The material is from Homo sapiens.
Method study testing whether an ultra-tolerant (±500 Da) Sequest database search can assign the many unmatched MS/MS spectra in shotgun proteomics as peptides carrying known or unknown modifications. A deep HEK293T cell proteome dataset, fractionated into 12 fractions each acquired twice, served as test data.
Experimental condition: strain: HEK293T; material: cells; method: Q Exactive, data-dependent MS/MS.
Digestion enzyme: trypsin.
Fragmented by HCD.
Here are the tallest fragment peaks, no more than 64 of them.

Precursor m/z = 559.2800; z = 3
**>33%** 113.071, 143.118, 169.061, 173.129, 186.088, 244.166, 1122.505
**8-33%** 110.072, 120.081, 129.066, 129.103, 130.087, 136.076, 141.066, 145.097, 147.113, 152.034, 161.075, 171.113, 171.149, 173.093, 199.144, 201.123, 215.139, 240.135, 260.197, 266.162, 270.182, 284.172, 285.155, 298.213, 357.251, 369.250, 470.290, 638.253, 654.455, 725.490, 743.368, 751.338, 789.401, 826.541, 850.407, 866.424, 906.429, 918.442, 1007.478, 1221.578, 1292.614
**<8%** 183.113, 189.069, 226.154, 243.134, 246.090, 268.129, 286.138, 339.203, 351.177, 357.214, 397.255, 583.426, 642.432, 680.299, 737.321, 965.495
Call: GQVVAVDTYC(+57.02)WLHK, probability 99%
Modifications: carbamidomethylation on C10
Chemical formula: C76H114N20O21S
Calculated mass: 1674.8188 Da
From protein: Exonuclease 1 (EXO1, Q9UQ84)
Location: 24-37
Taxon: Homo sapiens
Observed mass: 1674.818 Da
Residues whose order the peaks leave open: G1-Q2, C10-W11
Matched peaks: b2 = 186.088 | b2-NH3 = 169.061 | y8 = 1122.505 | y1 = 147.113 | y2 = 284.172 | internal-VVA = 270.182 | Y immonium = 136.076 | b3 = 285.155 | y1-H2O = 129.103 | y6 = 906.429 | y5 = 743.368 | H immonium = 110.072 | y7 = 1007.478 | internal-VVAV = 369.250 | y10 = 1292.614 | y1-NH3 = 130.087 | y9 = 1221.578 | y2-H2O = 266.162 | internal-AVD = 286.138 | y3 = 397.255 | b3-NH3 = 268.129